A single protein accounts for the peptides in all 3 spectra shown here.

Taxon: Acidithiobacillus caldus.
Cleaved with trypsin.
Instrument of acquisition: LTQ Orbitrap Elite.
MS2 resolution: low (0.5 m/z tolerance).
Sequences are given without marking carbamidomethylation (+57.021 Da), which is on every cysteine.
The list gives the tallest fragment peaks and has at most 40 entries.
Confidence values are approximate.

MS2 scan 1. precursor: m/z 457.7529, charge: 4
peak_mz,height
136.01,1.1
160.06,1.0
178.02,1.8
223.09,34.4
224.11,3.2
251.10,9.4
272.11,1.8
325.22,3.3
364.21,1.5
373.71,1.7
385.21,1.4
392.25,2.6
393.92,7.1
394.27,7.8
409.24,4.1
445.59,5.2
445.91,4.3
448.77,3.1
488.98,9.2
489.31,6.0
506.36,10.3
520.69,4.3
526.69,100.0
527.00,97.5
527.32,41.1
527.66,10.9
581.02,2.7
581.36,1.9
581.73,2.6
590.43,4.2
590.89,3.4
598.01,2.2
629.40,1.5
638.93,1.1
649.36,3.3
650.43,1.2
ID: SYLREPAELPMRLPR
Certainty: 99%
Could also be: none close
Ions assigned: y13+++ = 526.69 | a2+ = 223.09 | y8++ = 506.36 | b2+ = 251.10 | y12+++ = 488.98 | y10++ = 590.43 | b7++ = 409.24 | b5++ = 325.22 | b5+ = 649.36 | b5+ isotope = 650.43

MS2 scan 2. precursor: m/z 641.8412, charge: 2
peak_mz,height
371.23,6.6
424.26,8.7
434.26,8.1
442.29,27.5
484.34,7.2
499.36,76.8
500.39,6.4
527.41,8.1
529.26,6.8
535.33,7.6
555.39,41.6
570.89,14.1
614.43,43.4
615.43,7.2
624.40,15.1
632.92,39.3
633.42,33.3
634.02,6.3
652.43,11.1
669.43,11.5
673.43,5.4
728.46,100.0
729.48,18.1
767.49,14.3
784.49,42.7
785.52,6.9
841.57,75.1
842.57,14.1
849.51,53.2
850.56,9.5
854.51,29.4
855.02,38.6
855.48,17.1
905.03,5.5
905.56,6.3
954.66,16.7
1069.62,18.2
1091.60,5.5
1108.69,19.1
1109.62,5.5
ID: AAADLLNDPQVR
Certainty: 99%
Could also be: none close
Ions assigned: y6+ = 728.46 | y4+ = 499.36 | y7+ = 841.57 | y5+ = 614.43 | b8+ = 784.49 | b6+ = 555.39 | p-H2O++ = 632.92 | b5+ = 442.29 | b11+ = 1108.69 | y9+ = 1069.62 | y6+ isotope = 729.48 | y8+ = 954.66 | b8-NH3+ = 767.49 | y10++ = 570.89 | y7+ isotope = 842.57 | b7+ = 669.43 | b7-NH3+ = 652.43 | b5-H2O+ = 424.26 | a6+ = 527.41 | y9++ = 535.33 | y5+ isotope = 615.43 | b8+ isotope = 785.52 | y4+ isotope = 500.39 | b11-NH3+ = 1091.60 | b11+ isotope = 1109.62

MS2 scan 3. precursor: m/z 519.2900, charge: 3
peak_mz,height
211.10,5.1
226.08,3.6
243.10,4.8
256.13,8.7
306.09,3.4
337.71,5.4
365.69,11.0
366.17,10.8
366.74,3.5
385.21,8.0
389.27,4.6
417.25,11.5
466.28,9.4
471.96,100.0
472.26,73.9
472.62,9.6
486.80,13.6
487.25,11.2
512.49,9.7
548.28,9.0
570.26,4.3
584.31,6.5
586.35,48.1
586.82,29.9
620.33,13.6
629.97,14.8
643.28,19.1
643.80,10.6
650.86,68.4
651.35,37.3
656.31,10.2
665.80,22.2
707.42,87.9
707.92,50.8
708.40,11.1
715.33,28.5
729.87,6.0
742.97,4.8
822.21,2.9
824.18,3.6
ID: AALEQAANLTRLER
Certainty: 99%
Could also be: none close
Ions assigned: y12+++ = 471.96 | y12++ = 707.42 | y11++ = 650.86 | y10++ = 586.35 | y8++ = 486.80 | y3+ = 417.25 | y5-H2O+ = 656.31 | b3+ = 256.13 | b4+ or b8++ = 385.21 | b6+ = 584.31 | y5++ = 337.71 | y13++ = 742.97 | b11++ = 570.26

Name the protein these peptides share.
Probable inorganic carbon transporter subunit DabA (dabA, A0A1E7YT73).

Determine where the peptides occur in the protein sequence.
SYLREPAELPMRLPR (97-111), AAADLLNDPQVR (526-537), AALEQAANLTRLER (586-599).

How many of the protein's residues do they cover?
41 of its 801 residues (5%).